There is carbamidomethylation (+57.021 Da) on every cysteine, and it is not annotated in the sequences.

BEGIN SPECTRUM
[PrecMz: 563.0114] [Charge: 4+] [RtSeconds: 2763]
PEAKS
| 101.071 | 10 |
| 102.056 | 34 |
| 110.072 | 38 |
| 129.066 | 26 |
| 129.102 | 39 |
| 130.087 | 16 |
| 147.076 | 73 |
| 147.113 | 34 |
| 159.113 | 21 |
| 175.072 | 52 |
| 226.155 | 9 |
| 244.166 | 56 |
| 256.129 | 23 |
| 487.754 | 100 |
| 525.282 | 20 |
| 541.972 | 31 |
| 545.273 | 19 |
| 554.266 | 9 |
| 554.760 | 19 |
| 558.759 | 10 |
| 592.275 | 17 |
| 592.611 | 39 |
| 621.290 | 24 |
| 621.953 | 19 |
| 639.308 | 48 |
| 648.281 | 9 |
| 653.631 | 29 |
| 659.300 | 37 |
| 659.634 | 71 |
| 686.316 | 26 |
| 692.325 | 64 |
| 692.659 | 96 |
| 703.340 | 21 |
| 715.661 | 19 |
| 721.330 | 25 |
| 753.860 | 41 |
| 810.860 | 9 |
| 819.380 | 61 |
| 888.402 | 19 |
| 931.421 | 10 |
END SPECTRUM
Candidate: SSVNSHMTQSTDSRQQSGSPK [99%]
Formula: C87H145N31O37S
Calculated monoisotopic mass: 2248.0138 Da
Mass error: +1.2 ppm
Intensity explained: 76%
Bonds covered: 14 of 20
Protein match: CDKN2A-interacting protein (CDKN2AIP, Q9NXV6)
Residues: 250-270
Residues whose order the peaks leave open: S5-H6, S10-T11, S13-Q16, G18-S19
Fragment assignments:
* 147.11 = y1
* 244.17 = y2
* 487.75 = y9(2+)
* 545.27 = y10(2+)
* 639.31 = y12(2+)
* 703.34 = y13(2+)
* 753.86 = y14(2+)
* 819.38 = y15(2+)
* 621.29 = y17(3+)
* 659.30 = y18(3+)
* 692.33 = y19(3+)
* 721.33 = y20(3+)
* 175.07 = b2
* 592.28 = b16(3+)
* 931.42 = b17(2+)
* 129.10 = y1-18
* 130.09 = y1-17
* 226.16 = y2-18
* 810.86 = y15-17(2+)
* 256.13 = b3-18
* 147.08 = a2
* 558.76 = parent-17(4+)
* 101.07 = imm. Q
* 110.07 = imm. H
* 659.63 = y18(3+) M+1
* 692.66 = y19(3+) M+1

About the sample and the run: Sample source (organism): Homo sapiens. Sample conditions: method: Q Exactive, LC-MS/MS. Enzyme: trypsin. Fragment ions were generated by HCD.